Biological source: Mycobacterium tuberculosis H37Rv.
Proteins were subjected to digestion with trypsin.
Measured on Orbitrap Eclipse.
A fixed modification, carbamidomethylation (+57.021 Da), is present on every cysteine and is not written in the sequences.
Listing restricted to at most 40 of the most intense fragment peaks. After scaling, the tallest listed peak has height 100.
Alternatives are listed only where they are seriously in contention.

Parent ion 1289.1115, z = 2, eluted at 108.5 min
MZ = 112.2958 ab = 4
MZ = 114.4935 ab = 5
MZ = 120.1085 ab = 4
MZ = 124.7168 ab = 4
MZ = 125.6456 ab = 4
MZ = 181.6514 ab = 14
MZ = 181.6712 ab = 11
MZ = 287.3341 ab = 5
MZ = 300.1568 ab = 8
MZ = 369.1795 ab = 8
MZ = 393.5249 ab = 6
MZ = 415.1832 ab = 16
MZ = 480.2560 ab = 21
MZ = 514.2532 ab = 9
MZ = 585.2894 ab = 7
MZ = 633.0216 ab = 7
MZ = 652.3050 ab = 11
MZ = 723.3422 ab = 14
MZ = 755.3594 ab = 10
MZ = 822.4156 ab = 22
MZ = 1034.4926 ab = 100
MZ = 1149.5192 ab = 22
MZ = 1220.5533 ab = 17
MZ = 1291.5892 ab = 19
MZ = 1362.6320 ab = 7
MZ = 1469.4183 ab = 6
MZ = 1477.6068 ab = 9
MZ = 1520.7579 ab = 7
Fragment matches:
y4	480.2560
y6 +GD	652.3050
y7 +A	723.3422
y8 +V	822.4156
y10 +PD	1034.4926
y11 +D	1149.5192
y12 +A	1220.5533
y13 +A	1291.5892
y14 +A	1362.6320
b3 +DAI	300.1568
b4 +D	415.1832
b5 +V	514.2532
b6 +A	585.2894
b8-H2O	755.3594
Proposed peptide: DAIDVATSLVDDAAADPDVAGDAFSR
P(correct): 0.90
Mods: none
Molecular formula: C108H169N29O44
Calculated mass: 2576.1878 Da
Precursor error: +8.0 ppm
Backbone bonds with an ion: 13 of 25
Taxon: Mycobacterium tuberculosis
Neutral mass: 2576.208 Da
Order taken from the database: D1-I3, T7-D12, P17-D18, G21-D22, A23-R26